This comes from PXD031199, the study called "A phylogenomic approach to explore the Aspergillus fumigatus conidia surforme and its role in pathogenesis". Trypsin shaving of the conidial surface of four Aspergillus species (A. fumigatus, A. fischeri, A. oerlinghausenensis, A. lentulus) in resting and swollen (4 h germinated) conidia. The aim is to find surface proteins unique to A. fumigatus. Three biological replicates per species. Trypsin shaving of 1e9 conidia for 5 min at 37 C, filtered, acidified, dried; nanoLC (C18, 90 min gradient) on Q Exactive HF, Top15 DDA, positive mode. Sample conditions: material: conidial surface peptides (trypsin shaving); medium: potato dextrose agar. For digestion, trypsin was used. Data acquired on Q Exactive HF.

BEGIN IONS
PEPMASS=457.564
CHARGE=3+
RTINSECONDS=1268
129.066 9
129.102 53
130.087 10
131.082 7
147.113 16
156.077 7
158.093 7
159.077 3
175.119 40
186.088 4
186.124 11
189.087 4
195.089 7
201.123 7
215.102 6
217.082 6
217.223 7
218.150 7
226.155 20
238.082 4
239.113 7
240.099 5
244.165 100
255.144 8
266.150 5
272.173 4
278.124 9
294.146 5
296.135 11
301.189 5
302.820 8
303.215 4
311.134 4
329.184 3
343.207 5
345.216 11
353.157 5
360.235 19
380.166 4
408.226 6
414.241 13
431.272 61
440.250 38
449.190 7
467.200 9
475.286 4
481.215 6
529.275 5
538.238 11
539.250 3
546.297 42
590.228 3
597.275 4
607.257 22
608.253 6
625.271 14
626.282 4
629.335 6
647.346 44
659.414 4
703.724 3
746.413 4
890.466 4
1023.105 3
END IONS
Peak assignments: internal AG at 129.07; a2+ at 131.08; y1-NH3+ at 158.09; b2+ at 159.08; y1+ at 175.12; internal GQ at 186.09; internal GK at 186.12; internal TD-CO at 189.09; internal HG at 195.09; internal VT at 201.12; internal TD at 217.08; b3-H2O+ at 278.12; b3+ at 296.14; y2+ at 303.22; y3-NH3+ at 343.21; b4+ at 353.16; y3+ at 360.24; internal HGQG at 380.17; y8-H2O++ at 408.23; y4-NH3+ at 414.24; y4+ at 431.27; b5+ at 481.22; y5-NH3+ at 529.28; b6+ at 538.24; y5+ at 546.30; a7+ at 597.28; b7-H2O+ at 607.26; b7+ at 625.27; y6-H2O+ at 629.34; y6+ at 647.35; y7+ at 746.41; y9+ at 890.47
Rank 1: SAHGQGSVTDAGKR
Match confidence: secure, 99%
Lower-ranked matches: n/a
Theoretical neutral mass: 1369.6698 Da | Share of listed intensity explained: 51% | Precursor neutral mass: 1369.670 Da | Stretches of unproven order: S1-A2